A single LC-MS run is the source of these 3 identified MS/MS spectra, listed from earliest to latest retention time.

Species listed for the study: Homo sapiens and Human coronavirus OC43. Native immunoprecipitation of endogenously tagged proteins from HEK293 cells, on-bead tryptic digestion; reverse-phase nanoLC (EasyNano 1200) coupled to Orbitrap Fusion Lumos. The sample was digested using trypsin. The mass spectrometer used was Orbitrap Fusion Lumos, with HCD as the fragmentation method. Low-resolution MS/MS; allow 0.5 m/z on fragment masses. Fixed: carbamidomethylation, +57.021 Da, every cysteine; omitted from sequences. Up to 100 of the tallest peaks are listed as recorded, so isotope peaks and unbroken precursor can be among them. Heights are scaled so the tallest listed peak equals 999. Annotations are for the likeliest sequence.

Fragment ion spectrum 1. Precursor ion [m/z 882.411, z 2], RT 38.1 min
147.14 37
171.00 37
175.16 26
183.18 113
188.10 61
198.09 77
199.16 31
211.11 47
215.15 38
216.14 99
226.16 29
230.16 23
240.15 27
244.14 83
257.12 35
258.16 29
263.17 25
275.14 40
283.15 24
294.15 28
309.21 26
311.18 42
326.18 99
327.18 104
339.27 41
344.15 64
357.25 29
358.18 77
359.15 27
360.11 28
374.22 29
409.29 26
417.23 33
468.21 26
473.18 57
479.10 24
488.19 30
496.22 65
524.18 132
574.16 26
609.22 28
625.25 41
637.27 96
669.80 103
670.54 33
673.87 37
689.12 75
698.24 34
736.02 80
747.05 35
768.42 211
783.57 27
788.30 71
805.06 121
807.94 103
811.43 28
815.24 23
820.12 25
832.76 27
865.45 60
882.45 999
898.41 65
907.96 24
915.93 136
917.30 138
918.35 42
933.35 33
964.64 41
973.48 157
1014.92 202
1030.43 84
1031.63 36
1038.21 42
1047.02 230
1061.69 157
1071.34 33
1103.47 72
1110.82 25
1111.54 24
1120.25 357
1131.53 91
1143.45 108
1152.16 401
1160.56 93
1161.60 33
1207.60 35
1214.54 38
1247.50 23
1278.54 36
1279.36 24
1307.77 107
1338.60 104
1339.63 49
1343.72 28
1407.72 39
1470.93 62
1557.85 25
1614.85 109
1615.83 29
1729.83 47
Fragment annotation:
- y1 +R, 175.16
- y3 +EL, 417.23
- y6 +NQE, 788.30
- y7 +E, 917.30
- y8 +I, 1030.43
- y9 +T, 1131.53
- y10 +M(+15.99), 1278.54
- y11 +E, 1407.72
- b2 +EN, 244.14
- b3 +I, 357.25
- b2-H2O, 226.16
- b3-H2O, 339.27
- b4-H2O, 468.21
- a2, 216.14
- y7 M+1, 918.35
- y10 M+1, 1279.36
Top hit: ENIEM(+15.99)TIENQEELR
Confidence: 90%
Alternatives: none

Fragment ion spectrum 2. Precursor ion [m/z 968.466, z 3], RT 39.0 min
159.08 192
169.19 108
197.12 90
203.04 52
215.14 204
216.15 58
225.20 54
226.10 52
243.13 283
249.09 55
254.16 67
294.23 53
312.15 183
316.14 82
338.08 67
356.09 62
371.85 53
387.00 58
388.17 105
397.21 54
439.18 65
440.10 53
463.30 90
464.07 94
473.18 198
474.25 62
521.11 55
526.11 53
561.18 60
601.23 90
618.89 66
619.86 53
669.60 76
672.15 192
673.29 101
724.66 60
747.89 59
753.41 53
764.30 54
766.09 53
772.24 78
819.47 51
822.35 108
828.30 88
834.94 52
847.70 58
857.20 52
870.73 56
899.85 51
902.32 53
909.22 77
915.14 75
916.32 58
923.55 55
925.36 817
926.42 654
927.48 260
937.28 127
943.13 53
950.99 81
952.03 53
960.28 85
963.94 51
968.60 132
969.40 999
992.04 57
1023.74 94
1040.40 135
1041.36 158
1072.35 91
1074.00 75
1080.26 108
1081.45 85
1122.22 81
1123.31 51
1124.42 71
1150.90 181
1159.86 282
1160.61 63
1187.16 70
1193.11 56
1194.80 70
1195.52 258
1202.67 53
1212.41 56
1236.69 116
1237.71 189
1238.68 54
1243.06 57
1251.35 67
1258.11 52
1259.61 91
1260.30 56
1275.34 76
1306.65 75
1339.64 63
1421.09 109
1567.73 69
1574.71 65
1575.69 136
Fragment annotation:
- y4, 473.18
- y5 +Q, 601.23
- y6 +A, 672.15
- y8 +GV, 828.30
- y9 +P, 925.36
- y9++, 463.30
- y10 +D, 1040.40
- y12 +PV, 1236.69
- y12++, 618.89
- y13++ +T, 669.60
- b2 +EL, 243.13
- b3 +L, 356.09
- b12, 1306.65
- y7-H2O, 753.41
- b3-H2O, 338.08
- b4-H2O, 439.18
- b5-H2O, 526.11
- a2, 215.14
- y4 M+1, 474.25
- y6 M+1, 673.29
Top hit: ELLTSDSPPHNDIM(+15.99)TPVDPGVAQPNSR
Confidence: 99%
Alternatives: none

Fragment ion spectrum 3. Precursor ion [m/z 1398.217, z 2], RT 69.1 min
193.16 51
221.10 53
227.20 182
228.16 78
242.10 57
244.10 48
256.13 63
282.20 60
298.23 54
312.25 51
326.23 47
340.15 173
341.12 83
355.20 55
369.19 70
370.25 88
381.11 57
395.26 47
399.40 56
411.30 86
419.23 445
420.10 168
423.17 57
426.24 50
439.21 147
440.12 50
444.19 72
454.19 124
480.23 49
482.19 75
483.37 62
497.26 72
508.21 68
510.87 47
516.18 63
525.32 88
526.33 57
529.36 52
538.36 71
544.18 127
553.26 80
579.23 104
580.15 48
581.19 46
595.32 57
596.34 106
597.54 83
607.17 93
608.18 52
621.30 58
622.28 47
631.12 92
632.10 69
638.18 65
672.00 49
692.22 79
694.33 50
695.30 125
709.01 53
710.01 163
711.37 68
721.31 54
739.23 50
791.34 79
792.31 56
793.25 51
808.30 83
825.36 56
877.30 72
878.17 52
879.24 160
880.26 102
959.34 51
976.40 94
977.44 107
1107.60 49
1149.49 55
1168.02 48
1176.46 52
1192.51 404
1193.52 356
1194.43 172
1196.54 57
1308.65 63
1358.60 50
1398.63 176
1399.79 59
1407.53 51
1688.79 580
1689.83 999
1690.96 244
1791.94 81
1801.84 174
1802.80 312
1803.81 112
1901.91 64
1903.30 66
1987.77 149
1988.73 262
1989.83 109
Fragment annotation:
- y3 +PFR, 419.23
- y5 +PD, 631.12
- y7 +FT, 879.24
- y10 +PTD, 1192.51
- y15, 1688.79
- y18 +SVI, 1987.77
- b3 +AAL, 256.13
- b4 +N, 370.25
- b6 +PE, 596.34
- b8 +IV, 808.30
- b11 +SVI, 1107.60
- y4-H2O, 516.18
- b6-NH3, 579.23
- b7-NH3, 692.22
- b8-NH3, 791.34
- b9-H2O, 877.30
- a5, 439.21
- b10-H2O or y8-H2O, 976.40
- b10-NH3 or y8-NH3, 977.44
- y16 or b18, 1801.84
- y3 M+1, 420.10
- b6-NH3 M+1, 580.15
- b9-H2O M+1, 878.17
- y7 M+1, 880.26
- y10 M+1, 1193.52
Top hit: AALNPEIVSVIPNAVDPTDFTPDPFR
Confidence: 90%
Alternatives: none